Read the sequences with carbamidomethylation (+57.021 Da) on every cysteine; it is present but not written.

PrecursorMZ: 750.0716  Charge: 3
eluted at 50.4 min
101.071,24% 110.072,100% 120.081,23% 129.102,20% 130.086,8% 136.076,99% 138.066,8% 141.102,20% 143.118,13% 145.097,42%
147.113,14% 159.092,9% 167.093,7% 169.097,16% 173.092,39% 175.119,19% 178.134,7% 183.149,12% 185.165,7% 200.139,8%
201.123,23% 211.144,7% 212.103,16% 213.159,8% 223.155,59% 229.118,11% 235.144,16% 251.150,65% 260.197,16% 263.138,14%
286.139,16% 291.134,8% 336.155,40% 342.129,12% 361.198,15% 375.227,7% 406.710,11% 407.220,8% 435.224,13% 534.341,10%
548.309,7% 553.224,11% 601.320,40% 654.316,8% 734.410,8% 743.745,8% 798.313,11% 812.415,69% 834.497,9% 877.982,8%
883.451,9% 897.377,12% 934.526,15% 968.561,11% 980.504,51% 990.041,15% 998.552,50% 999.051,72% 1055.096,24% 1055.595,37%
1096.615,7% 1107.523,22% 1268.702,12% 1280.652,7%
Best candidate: TAYVILAHVTAQPAPNPEDLK
Chance of being right: 0.99
Other contenders: none found
Mods: none
Elemental formula: C102H162N26O31
Matched intensity: 57%
From protein: Alpha-2-macroglobulin (A2M, Q7SIH1)
Organism: Bos taurus
Peptide ends: one end was not made by the enzyme
Residues the ladder does not order: T1-A2, L6-V9, T10-Q12, P15-N16, P17-E18
Identified fragments: 101.07 (imm. Q) | 110.07 (imm. H) | 129.10 (y1-H2O) | 130.09 (y1-NH3) | 136.08 (imm. Y) | 141.10 (internal-PA-CO) | 145.10 (a2) | 147.11 (y1) | 169.10 (internal-PA) | 173.09 (b2) | 185.17 (internal-VI-CO) | 201.12 (internal-VT) | 212.10 (internal-PN) | 213.16 (internal-VI) | 229.12 (internal-DL) | 235.14 (internal-YV-CO) | 260.20 (y2) | 263.14 (internal-YV) | 336.16 (b3) | 342.13 (internal-PED) | 375.23 (y3) | 406.71 (y7++) | 435.22 (b4) | 548.31 (b5) | 553.22 (internal-PNPED) | 601.32 (y5) | 812.42 (y7) | 883.45 (y8) | 968.56 (b9) | 980.50 (y9) | 1268.70 (b12) | 1280.65 (y12)

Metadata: Species in the dataset: Homo sapiens and Mus musculus. The sample: strain: 4T1 (breast cancer cell line); material: exosomes from cell culture supernatant; extract: sequential ultracentrifugation, tryptic digest. Proteolysis was carried out with trypsin. The spectra were recorded with HCD fragmentation.